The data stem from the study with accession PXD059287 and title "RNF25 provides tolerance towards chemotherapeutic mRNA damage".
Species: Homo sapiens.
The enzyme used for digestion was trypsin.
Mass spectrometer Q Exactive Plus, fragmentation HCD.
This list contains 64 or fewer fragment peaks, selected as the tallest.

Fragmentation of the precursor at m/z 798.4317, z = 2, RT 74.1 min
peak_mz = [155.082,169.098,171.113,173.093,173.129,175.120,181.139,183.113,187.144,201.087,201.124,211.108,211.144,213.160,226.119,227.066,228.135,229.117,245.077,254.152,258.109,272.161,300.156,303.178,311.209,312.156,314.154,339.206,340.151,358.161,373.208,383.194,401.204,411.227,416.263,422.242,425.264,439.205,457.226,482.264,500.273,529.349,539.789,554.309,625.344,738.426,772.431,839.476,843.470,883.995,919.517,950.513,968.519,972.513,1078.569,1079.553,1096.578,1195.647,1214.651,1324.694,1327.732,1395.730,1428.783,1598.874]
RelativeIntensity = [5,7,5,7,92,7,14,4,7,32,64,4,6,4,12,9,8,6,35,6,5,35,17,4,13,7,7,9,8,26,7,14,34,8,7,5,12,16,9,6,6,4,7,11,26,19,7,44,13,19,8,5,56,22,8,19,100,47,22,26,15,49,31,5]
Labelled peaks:
- y1 +R(+6.02), 181.14
- y3 +MI, 425.26
- y4 +E, 554.31
- y5 +A, 625.34
- y6 +L, 738.43
- y7 +T, 839.48
- y8 +E, 968.52
- y9 +Q, 1096.58
- y10 +V, 1195.65
- y11 +E, 1324.69
- y12 +A, 1395.73
- b2 +TV, 201.12
- b3 +A, 272.16
- b4 +E, 401.20
- b5 +V, 500.27
- y8-H2O, 950.51
- y9-H2O, 1078.57
- y9-NH3, 1079.55
- y9-H2O²⁺, 539.79
- b2-H2O, 183.11
- b3-H2O, 254.15
- b4-H2O, 383.19
- b5-H2O, 482.26
- a2, 173.13
- a4, 373.21
- int. VA, 171.11
- int. AE-CO, 173.09
- int. AE, 201.09
- int. EV-H2O, 211.11
- int. VQ, 228.14
- int. EV, 229.12
- int. QE, 258.11
- int. VAE, 300.16
Peptide: TVAEVQETLAEMIR(+6.02) (confidence 90%)
Monoisotopic mass: 1594.8332 Da
Matched intensity: 69%
Cleavages seen: 11 of 13
Organism: Homo sapiens
Observed mass: 1594.849 Da
Residues whose order the peaks leave open: T1-V2, M12-I13